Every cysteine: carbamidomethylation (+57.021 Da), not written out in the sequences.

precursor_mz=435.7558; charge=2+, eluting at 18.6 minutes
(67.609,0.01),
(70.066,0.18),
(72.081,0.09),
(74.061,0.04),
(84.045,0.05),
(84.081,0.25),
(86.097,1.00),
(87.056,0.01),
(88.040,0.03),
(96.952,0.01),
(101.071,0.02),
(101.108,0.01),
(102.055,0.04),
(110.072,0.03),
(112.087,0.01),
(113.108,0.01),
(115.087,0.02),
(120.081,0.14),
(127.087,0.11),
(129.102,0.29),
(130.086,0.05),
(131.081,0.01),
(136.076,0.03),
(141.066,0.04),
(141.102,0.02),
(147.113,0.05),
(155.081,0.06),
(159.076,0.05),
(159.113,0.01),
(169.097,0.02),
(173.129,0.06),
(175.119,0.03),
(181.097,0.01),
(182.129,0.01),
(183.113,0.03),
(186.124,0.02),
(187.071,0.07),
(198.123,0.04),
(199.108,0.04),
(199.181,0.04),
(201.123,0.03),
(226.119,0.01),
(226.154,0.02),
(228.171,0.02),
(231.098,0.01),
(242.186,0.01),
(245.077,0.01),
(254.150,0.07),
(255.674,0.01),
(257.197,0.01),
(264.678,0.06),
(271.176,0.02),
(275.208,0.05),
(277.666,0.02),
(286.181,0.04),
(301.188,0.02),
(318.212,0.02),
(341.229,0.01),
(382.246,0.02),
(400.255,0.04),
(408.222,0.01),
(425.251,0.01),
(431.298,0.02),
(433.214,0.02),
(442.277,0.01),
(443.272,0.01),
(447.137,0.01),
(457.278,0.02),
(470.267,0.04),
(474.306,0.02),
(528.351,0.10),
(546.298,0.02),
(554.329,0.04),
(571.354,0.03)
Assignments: {"imm. P": 70.066, "imm. V": 72.081, "imm. K-NH3": 84.081, "imm. L/I": 86.097, "imm. D": 88.040, "imm. K": 101.108, "internal PG-CO": 127.087, "y1-H2O": 129.102, "y1-NH3": 130.086, "y1": 147.113, "internal PG": 155.081, "a2": 159.076, "b2": 187.071, "internal PGV": 254.150, "internal VK[Carbamyl]": 271.176, "y5-NH3++": 277.666, "y5++": 286.181, "y2-NH3": 301.188, "y2": 318.212, "y3-NH3": 400.255, "internal PGVK[Carbamyl]": 425.251, "y4-NH3": 457.278, "y4": 474.306, "y5-NH3": 554.329, "y5": 571.354}
Candidate peptides: {"ADLPGVK[Carbamyl]K": "55%"}
Observed mass: 869.497 Da

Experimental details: Enzyme: trypsin. Acquired with HCD fragmentation.